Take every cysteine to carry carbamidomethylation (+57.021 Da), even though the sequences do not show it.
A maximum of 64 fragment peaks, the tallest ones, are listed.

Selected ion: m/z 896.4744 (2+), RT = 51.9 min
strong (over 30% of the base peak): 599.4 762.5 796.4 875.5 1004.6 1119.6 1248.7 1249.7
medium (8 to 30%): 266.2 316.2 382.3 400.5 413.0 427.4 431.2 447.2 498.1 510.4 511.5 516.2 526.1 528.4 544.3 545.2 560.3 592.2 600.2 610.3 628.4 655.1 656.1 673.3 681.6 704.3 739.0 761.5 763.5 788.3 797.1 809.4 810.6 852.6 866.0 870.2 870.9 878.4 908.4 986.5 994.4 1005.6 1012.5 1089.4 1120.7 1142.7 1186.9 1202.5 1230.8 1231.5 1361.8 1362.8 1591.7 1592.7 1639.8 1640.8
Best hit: SIDDLEDELYAQK[Label:13C(6)]LK[Label:13C(6)] [99%]
Modified residues: a heavy SILAC label on K13 and a heavy SILAC label on K15
Error: +0.1 ppm
From protein: Tropomyosin alpha-1 chain (Tpm1, P58771)
Residues: 252-266
Organism: Mus musculus
Peak assignments:
266.2,y2
316.2,b3
382.3,y3-H2O
431.2,b4
510.4,y4-H2O
516.2,a5
526.1,b5-H2O
528.4,y4
544.3,b5
560.3,y9(2+)
599.4,y5
600.2,y5 iso1
673.3,b6
681.6,y11(2+)
739.0,y12(2+)
762.5,y6
763.5,y6 iso1
788.3,b7
796.4,y13(2+)
875.5,y7
986.5,y8-H2O
1004.6,y8
1005.6,y8 iso1
1012.5,b9-H2O
1119.6,y9
1120.7,y9 iso1
1248.7,y10
1249.7,y10 iso1
1361.8,y11
1362.8,y11 iso1
1591.7,y13
1592.7,y13 iso1
1639.8,b14
1640.8,b14 iso1

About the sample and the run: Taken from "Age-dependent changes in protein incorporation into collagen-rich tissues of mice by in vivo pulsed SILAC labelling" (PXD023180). The material is from Mus musculus. Recorded for this sample: treatment: pulsed SILAC heavy lysine diet. Enzymatic digestion was performed using trypsin. Acquired with CID fragmentation. Fragment masses are of low resolution, good to about 0.5 m/z.